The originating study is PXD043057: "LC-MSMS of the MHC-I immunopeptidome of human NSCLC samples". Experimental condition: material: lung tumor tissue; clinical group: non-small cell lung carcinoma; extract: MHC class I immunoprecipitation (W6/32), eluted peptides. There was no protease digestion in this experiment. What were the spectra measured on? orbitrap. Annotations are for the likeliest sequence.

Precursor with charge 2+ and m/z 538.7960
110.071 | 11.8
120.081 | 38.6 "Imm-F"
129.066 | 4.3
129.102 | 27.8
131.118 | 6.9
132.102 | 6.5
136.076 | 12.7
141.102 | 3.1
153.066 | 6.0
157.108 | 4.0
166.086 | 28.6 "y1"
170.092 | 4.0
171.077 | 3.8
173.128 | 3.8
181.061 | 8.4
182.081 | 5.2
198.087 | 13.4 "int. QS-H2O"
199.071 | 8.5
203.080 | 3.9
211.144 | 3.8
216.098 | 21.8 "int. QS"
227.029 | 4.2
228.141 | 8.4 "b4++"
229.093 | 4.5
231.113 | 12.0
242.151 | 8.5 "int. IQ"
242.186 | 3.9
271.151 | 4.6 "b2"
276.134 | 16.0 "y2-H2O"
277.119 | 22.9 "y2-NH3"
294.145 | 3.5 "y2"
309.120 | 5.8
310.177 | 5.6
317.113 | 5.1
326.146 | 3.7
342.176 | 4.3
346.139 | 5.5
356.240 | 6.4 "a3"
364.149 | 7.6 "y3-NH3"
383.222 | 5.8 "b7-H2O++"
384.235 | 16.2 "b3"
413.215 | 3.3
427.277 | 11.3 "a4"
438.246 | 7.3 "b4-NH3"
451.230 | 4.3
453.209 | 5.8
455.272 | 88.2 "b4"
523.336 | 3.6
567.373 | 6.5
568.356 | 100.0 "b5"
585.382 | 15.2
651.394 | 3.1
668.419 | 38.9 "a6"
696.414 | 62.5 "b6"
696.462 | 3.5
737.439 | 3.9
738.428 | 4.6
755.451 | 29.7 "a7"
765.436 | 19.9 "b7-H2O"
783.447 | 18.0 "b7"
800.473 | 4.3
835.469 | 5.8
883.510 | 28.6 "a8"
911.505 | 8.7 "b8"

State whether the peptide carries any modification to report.
No modifications to list.

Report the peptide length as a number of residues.
It has 9 residues.

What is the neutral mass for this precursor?
M = (m/z − 1.00728) × 2 = 1075.577 Da.

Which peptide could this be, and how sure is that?
RNIAIQSQF
ID confidence: 99%

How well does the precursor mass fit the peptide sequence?
theoretical_mz=538.7960; error=0.0 ppm.

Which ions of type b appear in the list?
b2, b3, b4, b5, b6, b7 and b8.